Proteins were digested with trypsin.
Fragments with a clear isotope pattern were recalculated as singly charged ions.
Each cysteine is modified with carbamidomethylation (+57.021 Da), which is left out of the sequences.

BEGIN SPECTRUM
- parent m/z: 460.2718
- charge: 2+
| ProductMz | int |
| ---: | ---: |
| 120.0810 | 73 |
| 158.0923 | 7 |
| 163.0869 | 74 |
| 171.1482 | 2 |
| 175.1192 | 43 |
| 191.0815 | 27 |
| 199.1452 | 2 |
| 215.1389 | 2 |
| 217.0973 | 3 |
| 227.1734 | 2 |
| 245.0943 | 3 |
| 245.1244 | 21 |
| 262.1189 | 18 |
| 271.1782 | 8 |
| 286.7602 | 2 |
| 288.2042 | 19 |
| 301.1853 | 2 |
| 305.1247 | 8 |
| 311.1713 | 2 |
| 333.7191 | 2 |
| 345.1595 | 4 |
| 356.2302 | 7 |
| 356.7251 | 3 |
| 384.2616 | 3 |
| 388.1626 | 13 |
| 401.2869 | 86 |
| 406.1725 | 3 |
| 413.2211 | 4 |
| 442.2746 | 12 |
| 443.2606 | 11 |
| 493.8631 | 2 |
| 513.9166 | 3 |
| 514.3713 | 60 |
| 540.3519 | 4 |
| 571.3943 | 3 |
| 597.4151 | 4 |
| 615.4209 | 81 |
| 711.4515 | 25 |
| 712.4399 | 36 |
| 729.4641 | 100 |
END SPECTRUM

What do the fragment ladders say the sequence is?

Precursor record: m/z 460.2718 | charge 2+ | neutral mass 918.529 Da.

Starting from water plus a proton (19.018), the y series reads from the C-terminus:
y1 175.1192: +156.1014 = R
y2 288.2042: +113.0850 = L/I
y3 401.2869: +113.0827 = L/I
y4 514.3713: +113.0844 = L/I
y5 615.4209: +101.0496 = T
y6 729.4641: +114.0432 = N
Remainder from the last y ion to MH+: 190.07 = F with the terminal +43.01

Beginning at a proton (1.007), read the b ions from the N-terminus:
b1 191.0815: +190.0742 = F with the terminal +43.01
b2 305.1247: +114.0432 = N
b3 406.1725: +101.0478 = T

Match = (+43.01)-FNTIILR, mass (calc.) = 918.529 Da. The steps do not tell L from I, so the letters chosen there are not shown by the ladders.

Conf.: high, 90%
Fragment annotation: 120.0810 imm F; 158.0923 y(1)-NH3; 163.0869 a(1); 175.1192 y(1); 191.0815 b(1); 215.1389 internal TI; 227.1734 internal II; 271.1782 y(2)-NH3; 288.2042 y(2); 305.1247 b(2); 356.2302 y(6)-H2O++; 356.7251 y(6)-NH3++; 384.2616 y(3)-NH3; 388.1626 b(3)-H2O; 401.2869 y(3); 406.1725 b(3); 514.3713 y(4); 615.4209 y(5); 711.4515 y(6)-H2O; 712.4399 y(6)-NH3; 729.4641 y(6)